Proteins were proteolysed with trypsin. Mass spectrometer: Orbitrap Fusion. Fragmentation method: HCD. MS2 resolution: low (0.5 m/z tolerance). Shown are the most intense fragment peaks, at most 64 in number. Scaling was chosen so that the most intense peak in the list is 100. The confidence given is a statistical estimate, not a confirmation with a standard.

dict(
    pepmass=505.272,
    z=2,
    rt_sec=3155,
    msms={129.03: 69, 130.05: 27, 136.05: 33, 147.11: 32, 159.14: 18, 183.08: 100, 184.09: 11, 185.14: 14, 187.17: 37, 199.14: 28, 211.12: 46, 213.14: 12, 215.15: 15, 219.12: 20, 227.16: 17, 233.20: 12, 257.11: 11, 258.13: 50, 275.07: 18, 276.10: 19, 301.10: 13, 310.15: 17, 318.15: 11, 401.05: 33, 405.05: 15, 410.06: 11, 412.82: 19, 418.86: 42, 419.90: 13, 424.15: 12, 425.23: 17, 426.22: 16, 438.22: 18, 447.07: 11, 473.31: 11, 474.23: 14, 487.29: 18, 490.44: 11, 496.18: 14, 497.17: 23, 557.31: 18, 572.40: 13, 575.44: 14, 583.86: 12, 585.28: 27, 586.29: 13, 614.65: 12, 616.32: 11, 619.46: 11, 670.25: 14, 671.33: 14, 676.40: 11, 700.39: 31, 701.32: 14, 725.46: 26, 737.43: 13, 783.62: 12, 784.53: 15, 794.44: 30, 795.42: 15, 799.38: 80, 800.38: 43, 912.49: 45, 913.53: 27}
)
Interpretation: PLVDFYQK
How sure: 99%
Also possible: none close
Chemical formula: C49H72N10O13; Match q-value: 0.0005; Precursor neutral mass: 1008.529 Da
Marked peaks:
183.08 → a2
799.38 → y6
129.03 → y1-H2O
258.13 → y2-NH3
211.12 → b2
912.49 → y7
800.38 → y6 iso1
136.05 → immonium Y
147.11 → y1
700.39 → y5
585.28 → y4
913.53 → y7 iso1
438.22 → y3
275.07 → y2
425.23 → b4
310.15 → b3
701.32 → y5 iso1
496.18 → p-H2O^2+
586.29 → y4 iso1
572.40 → b5
257.11 → y2-H2O